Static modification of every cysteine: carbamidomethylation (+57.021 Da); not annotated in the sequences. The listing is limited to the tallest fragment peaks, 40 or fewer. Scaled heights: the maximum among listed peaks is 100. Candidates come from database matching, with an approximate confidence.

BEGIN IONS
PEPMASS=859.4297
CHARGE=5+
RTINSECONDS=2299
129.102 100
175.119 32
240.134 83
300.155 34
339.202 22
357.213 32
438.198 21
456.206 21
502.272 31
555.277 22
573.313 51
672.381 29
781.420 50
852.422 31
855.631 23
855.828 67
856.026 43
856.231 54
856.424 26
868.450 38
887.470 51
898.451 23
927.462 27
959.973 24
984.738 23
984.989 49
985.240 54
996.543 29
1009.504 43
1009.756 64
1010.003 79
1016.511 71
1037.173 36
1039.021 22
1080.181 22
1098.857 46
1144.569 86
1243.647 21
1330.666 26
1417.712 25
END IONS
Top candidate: EKVTEVALKGEGTEEAECKKDDALELQ(deam)SHAKSPPSPVER
Reliability: 85%
Mods: deamidation on Q27; Calculated monoisotopic mass: 4292.1118 Da; Precursor mass error: +0.1 ppm; Intensity explained: 39%; Backbone bonds with an ion: 10 of 38; Source protein: A-kinase anchor protein 12 (AKAP12, Q02952); Position in protein: 1297-1335
Matched peaks:
175.119: y1+
240.134: b2-H2O+
300.155: internal EVA
339.202: b3-H2O+
357.213: b3+
781.420: y7+
855.828: precursor-H2O^5
856.026: precursor-NH3^5
856.231: precursor-NH3^5 13C
856.424: precursor-NH3^5 13C2
868.450: y8+
898.451: y24+++
996.543: y9+
1037.173: y28+++
1039.021: y19++
1080.181: y29+++
1330.666: b37+++

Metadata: The biological source of the sample is Homo sapiens. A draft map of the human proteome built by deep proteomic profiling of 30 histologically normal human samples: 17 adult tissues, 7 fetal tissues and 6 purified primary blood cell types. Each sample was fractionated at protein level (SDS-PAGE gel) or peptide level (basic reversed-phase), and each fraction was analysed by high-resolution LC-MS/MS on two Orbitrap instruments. Experimental condition: clinical group: histologically normal; time: fetal; material: ovary; extract: basic reversed-phase peptide fractionation; method: basic reversed-phase fractionation, LTQ Orbitrap Elite; fraction: 18. The proteins underwent trypsin digestion. Fragmentation was carried out by HCD.